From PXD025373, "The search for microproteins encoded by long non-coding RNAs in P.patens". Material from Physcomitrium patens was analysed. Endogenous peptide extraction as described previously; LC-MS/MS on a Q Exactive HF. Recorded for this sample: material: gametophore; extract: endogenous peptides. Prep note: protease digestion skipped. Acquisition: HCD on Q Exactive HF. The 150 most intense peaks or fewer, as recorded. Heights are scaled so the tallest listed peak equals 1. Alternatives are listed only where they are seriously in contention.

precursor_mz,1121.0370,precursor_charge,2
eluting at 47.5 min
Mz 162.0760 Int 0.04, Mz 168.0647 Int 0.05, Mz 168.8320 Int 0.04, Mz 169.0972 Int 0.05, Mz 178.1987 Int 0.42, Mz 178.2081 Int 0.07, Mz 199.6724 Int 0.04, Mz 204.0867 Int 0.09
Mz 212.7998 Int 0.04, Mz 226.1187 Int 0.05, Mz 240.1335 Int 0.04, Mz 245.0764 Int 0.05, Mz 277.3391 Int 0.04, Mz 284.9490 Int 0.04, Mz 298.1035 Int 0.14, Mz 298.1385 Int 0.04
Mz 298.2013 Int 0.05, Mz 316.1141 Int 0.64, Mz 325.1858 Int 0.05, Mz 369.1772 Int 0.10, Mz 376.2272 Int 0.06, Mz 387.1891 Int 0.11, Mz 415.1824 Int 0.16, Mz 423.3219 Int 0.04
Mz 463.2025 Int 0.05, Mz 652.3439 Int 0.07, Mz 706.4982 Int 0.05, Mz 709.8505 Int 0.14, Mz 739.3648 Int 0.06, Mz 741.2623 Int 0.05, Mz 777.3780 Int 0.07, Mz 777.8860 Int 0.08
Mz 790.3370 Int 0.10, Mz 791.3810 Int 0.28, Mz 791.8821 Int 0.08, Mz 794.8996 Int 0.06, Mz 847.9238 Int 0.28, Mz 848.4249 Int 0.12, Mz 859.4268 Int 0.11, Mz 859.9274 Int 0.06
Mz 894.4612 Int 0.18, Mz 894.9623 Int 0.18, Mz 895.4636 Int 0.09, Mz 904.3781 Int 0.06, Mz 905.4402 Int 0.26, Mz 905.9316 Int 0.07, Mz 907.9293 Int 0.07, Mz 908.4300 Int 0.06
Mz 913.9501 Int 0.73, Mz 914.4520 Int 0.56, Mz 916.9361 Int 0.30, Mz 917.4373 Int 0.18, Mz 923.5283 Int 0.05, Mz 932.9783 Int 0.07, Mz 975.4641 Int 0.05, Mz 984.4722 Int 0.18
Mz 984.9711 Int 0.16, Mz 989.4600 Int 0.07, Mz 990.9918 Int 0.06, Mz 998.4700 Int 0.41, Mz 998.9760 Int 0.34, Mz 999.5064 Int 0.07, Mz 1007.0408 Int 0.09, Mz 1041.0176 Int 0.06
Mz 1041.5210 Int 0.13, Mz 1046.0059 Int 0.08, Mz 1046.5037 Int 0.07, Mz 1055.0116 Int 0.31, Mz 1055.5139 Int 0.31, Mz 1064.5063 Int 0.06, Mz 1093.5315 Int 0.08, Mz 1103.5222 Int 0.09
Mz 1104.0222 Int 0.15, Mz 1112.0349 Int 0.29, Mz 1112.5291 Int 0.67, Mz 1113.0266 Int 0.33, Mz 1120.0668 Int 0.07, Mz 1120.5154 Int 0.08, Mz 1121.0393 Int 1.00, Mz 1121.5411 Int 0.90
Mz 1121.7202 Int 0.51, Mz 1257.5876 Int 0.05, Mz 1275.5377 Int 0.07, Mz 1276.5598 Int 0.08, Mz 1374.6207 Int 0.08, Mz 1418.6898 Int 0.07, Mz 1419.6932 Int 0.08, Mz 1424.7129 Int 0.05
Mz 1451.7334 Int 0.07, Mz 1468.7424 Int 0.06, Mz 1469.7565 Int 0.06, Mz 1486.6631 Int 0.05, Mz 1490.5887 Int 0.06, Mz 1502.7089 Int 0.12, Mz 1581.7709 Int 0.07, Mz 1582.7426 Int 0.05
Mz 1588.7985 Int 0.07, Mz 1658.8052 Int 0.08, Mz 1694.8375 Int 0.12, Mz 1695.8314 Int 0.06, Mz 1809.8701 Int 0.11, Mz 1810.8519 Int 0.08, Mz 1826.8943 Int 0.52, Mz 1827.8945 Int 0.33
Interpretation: EDAVPAGVKVEELNHEDYLN
Match confidence: 0.99
Next best: none
Elemental formula: C97H149N25O36; Calculated mass: 2240.0597 Da; Share of listed intensity explained: 63%; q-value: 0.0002; Organism: Physcomitrium patens; Neutral mass: 2240.059 Da; Stretches of unproven order: E1-D2, P5-A6, G7-V8, V10-L13
Explained peaks:
- int. PA, 169.0972
- int. PAG, 226.1187
- b2, 245.0764
- b3-H2O, 298.1035
- b3, 316.1141
- int. VPAG, 325.1858
- a4, 387.1891
- b4, 415.1824
- b8, 739.3648
- y6, 790.3370
- b15++, 794.8996
- b16++, 859.4268
- b16++ isotope, 859.9274
- y7, 904.3781
- y16-NH3++, 905.4402
- b17-H2O++, 907.9293
- b17-H2O++ isotope, 908.4300
- y16++, 913.9501
- y16++ isotope, 914.4520
- b17++, 916.9361
- b17++ isotope, 917.4373
- b18-H2O++, 989.4600
- b18++, 998.4700
- b18++ isotope, 998.9760
- b19-H2O++, 1046.0059
- b19-H2O++ isotope, 1046.5037
- b19++, 1055.0116
- b19++ isotope, 1055.5139
- precursor-H2O++, 1112.0349
- precursor-NH3++, 1112.5291
- precursor-NH3++ isotope, 1113.0266
- precursor++, 1121.0393
- precursor++ isotope, 1121.5411
- y11, 1374.6207
- b14, 1451.7334
- y12, 1502.7089
- b15, 1588.7985
- y14, 1658.8052
- y16-NH3, 1809.8701
- y16, 1826.8943
- y16 isotope, 1827.8945